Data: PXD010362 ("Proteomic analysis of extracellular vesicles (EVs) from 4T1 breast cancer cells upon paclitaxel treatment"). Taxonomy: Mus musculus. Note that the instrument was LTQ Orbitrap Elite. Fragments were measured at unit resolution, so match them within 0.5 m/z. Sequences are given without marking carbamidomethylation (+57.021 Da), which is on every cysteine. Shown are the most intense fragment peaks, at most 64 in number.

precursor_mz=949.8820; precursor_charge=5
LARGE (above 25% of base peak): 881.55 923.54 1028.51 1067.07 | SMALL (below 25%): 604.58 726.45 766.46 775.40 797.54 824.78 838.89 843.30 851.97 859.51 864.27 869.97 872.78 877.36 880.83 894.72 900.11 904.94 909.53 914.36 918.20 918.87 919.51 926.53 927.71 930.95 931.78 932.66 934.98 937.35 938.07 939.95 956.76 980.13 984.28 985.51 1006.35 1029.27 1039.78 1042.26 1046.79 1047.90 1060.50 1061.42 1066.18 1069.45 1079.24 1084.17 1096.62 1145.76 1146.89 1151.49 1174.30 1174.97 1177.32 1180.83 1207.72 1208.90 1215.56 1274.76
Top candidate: none found